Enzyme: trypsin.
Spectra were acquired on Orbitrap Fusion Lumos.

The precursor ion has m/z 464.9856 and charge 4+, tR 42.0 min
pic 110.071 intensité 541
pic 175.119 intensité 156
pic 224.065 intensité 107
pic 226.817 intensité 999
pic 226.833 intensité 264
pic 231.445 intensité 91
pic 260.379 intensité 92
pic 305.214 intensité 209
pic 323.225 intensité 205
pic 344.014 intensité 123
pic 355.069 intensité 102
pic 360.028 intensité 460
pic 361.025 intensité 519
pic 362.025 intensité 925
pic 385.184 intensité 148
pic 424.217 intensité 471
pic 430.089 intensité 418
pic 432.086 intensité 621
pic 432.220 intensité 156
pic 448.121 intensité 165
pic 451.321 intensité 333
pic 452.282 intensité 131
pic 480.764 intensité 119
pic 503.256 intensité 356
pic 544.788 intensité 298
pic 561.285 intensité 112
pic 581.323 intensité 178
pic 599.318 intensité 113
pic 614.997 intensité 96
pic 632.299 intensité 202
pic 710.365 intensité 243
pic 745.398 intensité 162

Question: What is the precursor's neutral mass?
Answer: With 1.00728 as the proton mass, (m/z − 1.00728) × 4 = 1855.913 Da.

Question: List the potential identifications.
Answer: [TMTpro]-FEEHLQHEAQER (prob. 0.99)

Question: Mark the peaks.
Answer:
110.071: immonium H
175.119: y1
305.214: cleaved tag
385.184: y6(2+)
424.217: b4(2+)
432.220: y3
452.282: b1
480.764: b5(2+)
503.256: y4
544.788: b6(2+)
581.323: b2
632.299: y5
710.365: b3

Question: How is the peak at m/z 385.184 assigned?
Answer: The ion observed at m/z 385.184 is y6(2+). It represents the last 6 residues (HEAQER), charge 2+.

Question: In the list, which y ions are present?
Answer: y1, y3, y4, y5 and y6.

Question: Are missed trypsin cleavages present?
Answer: No missed sites.

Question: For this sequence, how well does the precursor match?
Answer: Compared with the calculated m/z (464.9857), the error amounts to -0.3 ppm.